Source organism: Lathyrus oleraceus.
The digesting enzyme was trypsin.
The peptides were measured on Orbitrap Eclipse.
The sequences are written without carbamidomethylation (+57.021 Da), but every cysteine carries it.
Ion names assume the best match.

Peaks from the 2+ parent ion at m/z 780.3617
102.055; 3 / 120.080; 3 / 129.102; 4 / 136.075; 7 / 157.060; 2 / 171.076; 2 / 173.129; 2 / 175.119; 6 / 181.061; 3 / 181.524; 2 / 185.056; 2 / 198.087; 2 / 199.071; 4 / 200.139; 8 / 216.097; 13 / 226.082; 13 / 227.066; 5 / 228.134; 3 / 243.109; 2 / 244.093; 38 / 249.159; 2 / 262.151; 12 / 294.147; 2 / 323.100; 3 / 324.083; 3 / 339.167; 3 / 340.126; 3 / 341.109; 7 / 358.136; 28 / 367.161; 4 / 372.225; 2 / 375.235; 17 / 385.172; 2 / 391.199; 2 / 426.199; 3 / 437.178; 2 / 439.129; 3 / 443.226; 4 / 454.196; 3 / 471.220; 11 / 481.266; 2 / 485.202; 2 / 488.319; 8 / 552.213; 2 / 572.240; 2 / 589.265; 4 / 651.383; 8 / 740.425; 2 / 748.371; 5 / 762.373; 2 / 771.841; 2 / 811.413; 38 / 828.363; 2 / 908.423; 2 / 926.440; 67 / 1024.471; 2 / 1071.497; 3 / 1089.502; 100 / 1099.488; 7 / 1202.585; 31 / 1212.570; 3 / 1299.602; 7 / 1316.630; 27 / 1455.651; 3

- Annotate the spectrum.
  * 175.12 = y1
* 262.15 = y2
* 375.24 = y3
* 488.32 = y4
* 651.38 = y5
* 811.41 = y6
* 926.44 = y7
* 1089.50 = y8
* 1202.59 = y9
* 1316.63 = y10
* 244.09 = b2
* 358.14 = b3
* 471.22 = b4
* 908.42 = y7-18
* 1071.50 = y8-18
* 1299.60 = y10-17
* 226.08 = b2-18
* 227.07 = b2-17
* 340.13 = b3-18
* 341.11 = b3-17
* 454.20 = b4-17
* 216.10 = a2
* 443.23 = a4
* 771.84 = precursor-17^2+
* 200.14 = internal NL-28
* 228.13 = internal NL
* 391.20 = internal NLY
* 439.13 = internal YDC
* 552.21 = internal LYDC
* 102.06 = immonium E
* 136.08 = immonium Y

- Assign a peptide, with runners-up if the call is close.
  - NENLYDCYILSR (confident, 99%)

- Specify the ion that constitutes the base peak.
  At m/z 1089.502 the ion is y8, which denotes the last 8 residues (YDCYILSR), charge 1+.

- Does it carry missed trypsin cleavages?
  Zero.